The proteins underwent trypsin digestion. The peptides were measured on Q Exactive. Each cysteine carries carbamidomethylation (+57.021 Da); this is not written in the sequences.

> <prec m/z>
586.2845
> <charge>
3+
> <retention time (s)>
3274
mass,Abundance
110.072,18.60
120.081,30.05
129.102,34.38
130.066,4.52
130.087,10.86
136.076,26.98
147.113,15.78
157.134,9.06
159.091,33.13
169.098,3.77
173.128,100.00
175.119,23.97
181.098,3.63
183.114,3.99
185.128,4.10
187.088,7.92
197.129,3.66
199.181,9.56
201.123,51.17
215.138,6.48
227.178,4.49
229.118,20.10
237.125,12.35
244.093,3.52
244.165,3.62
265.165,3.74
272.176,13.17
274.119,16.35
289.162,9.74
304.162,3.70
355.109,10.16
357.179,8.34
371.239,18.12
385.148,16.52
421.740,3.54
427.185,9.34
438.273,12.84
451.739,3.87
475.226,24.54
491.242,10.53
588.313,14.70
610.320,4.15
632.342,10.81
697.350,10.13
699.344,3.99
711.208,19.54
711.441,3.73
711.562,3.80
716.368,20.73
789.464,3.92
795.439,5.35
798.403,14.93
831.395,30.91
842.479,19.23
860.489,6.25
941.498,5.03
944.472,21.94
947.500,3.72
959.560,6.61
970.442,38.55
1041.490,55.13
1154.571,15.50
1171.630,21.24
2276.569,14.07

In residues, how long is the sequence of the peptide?
Residue count: 16.

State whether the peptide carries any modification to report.
No, none.

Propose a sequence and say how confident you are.
SLESWIAGDTSGDYKK
ID confidence: 99%

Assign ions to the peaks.
a(2) at 173.128, y(10) at 1041.490, b(2) at 201.123, y(9) at 970.442, y(1)-H2O at 129.102, immonium W at 159.091, immonium Y at 136.076, b(6) at 716.368, int(SW) at 274.119, y(1) at 147.113, y(11) at 1154.571, y(7) at 798.403, y(3) at 438.273, y(1)-NH3 at 130.087, y(6) at 697.350, int(IA-CO) at 157.134, int(IAGD) at 357.179, y(5) at 610.320, int(IA) at 185.128, b(2)-H2O at 183.114, int(AGD) at 244.093